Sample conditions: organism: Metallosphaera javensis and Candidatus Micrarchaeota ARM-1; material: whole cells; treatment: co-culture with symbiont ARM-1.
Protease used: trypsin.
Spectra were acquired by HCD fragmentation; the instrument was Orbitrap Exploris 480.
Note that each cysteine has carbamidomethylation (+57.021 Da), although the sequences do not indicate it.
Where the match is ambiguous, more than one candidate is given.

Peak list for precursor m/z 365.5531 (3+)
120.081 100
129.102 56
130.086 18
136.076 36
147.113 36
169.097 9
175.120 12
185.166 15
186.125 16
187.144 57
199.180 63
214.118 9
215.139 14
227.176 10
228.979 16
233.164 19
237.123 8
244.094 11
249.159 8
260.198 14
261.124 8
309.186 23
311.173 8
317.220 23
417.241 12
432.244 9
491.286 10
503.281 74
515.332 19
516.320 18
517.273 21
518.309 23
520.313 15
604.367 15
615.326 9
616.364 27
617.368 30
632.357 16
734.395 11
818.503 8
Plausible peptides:
1. IYTILSEKK (prob. 90%)
Calculated mass: 1093.6383 Da | Bonds covered: 4 of 8 | Order not fixed by the main ion series: I1-Y2, T3-I4, S6-K8
Matched peaks:
mz,ion
129.10,y1-H2O+
136.08,Y immonium
147.11,y1+
130.09,y1-NH3+
604.37,b5+
491.29,b4+
818.50,y7+
249.16,a2+